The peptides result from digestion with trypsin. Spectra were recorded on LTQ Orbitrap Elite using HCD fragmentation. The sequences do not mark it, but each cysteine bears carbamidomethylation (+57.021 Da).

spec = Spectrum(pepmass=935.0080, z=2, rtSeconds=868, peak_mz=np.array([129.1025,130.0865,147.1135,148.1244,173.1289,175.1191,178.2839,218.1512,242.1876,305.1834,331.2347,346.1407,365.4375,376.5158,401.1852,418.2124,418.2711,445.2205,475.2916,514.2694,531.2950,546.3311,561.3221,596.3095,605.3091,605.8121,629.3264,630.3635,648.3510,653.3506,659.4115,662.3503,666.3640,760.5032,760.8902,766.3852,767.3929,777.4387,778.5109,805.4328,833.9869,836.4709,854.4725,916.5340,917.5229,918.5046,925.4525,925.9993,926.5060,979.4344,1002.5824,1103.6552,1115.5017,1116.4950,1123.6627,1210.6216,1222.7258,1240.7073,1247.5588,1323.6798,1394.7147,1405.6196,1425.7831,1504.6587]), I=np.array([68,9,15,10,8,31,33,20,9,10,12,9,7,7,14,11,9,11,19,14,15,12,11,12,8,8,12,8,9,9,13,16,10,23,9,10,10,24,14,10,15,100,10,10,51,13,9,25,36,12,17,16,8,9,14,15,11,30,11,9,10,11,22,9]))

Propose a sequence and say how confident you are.
1) SDIKGQHTETLLAGSLAK 0.99

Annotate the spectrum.
129.1025 (y1-H2O), 130.0865 (y1-NH3), 147.1135 (y1), 218.1512 (y2), 331.2347 (y3), 418.2711 (y4), 475.2916 (y5), 546.3311 (y6), 605.8121 (b11 2+), 629.3264 (b6), 653.3506 (b12-H2O 2+), 659.4115 (y7), 662.3503 (b12 2+), 760.8902 (b15-H2O 2+), 766.3852 (b7), 777.4387 (y15 2+), 833.9869 (y16 2+), 925.9993 (precursor-H2O 2+), 926.5060 (precursor-NH3 2+), 979.4344 (b9-NH3), 1002.5824 (y10), 1210.6216 (b11), 1240.7073 (y12), 1323.6798 (b12), 1394.7147 (b13), 1425.7831 (y14)

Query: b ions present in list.
b6, b7, b11, b12 and b13.

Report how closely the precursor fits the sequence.
m/z (calc) = 935.0074; error = +0.6 ppm.

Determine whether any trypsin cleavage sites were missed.
Yes; the enzyme missed 1, after K4.

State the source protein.
General transcription factor IIH subunit 3 (Gtf2h3, Q8VD76), residues 123 to 140.